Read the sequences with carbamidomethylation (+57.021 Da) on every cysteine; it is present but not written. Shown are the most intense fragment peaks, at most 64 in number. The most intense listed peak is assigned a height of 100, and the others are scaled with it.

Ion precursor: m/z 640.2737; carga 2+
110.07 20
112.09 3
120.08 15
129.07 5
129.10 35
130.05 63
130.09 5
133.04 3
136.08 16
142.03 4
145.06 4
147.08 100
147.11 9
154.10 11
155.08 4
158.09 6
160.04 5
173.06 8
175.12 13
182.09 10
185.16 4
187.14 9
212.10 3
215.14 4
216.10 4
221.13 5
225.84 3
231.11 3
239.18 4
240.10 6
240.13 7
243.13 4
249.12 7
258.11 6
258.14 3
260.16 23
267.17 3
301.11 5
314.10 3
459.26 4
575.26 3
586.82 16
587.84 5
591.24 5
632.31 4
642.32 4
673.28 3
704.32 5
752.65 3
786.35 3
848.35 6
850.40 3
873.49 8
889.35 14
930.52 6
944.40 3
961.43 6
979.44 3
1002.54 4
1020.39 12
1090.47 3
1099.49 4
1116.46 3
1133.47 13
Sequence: (carb)-EQEKDSEMLQ
ID confidence: fairly confident, 90%
Other candidates: none in contention
Modifications: carbamylation on the N-terminus
Calculated monoisotopic mass: 1278.5398 Da
Error: -5.4 ppm
Explained intensity: 50%
Bond coverage: 7 of 9
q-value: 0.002
Protein: AT-rich interactive domain-containing protein 2 (ARID2, Q68CP9)
Protein positions: 1826-1835
Neutral mass: 1278.533 Da
Residues the ladder does not order: K4-D5, S6-E7
Annotation: 129.07 (y1-H2O), 130.05 (y1-NH3), 145.06 (a1), 147.08 (y1), 173.06 (b1), 240.10 (int QE-H2O), 240.13 (int EK-H2O), 243.13 (y2-NH3), 258.11 (int QE), 258.14 (int EK), 260.16 (y2), 301.11 (b2), 673.28 (b5), 850.40 (y7), 889.35 (b7), 961.43 (y8-H2O), 979.44 (y8), 1020.39 (b8), 1090.47 (y9-NH3), 1116.46 (b9-NH3), 1133.47 (b9)

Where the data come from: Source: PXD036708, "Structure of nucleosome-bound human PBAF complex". The specimen is from Homo sapiens. Sample conditions: strain: Expi293F; material: purified recombinant PBAF complex bound to acetylated nucleosome; treatment: DSS cross-linking with ADP-BeF3. Enzyme: trypsin. Tandem mass spectra were obtained on Q Exactive by means of HCD fragmentation.